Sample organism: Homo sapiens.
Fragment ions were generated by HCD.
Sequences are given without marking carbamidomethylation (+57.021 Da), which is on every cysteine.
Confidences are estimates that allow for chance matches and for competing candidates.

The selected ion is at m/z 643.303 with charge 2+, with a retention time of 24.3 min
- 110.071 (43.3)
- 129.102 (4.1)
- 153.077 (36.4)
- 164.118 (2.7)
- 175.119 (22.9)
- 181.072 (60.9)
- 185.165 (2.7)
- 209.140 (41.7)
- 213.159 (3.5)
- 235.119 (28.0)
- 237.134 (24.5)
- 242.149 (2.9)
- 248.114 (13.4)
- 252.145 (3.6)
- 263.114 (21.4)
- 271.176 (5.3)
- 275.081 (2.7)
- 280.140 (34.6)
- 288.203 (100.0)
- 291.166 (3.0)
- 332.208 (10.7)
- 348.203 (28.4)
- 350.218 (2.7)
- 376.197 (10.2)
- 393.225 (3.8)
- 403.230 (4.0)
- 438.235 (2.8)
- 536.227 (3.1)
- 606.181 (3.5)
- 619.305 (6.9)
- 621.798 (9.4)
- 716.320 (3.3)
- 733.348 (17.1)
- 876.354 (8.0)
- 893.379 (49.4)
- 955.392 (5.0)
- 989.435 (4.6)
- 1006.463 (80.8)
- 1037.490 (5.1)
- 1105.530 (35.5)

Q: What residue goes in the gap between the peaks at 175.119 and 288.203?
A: That is a gap of 113.084, so it matches leucine or isoleucine (L/I) (residue mass 113.084).

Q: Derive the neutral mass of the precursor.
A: Mass (neutral) 1284.591 Da, computed as (m/z − 1.00728) × 2.

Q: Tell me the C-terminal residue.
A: Arginine, R.

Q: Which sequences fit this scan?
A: (+43.01)-HVLCNSEDIR
Certainty: almost certain

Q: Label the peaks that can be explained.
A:
175.119: y1
288.203: y2
403.230: y3
619.305: y5
733.348: y6
893.379: y7
1006.463: y8
1105.530: y9
181.072: b1
280.140: b2
393.225: b3
271.176: y2-NH3
716.320: y6-NH3
876.354: y7-NH3
989.435: y8-NH3
153.077: a1
252.145: a2
185.165: internal-VL-CO
213.159: internal-VL
275.081: internal-CN
110.071: imm. H

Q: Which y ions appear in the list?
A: y1, y2, y3, y5, y6, y7, y8 and y9.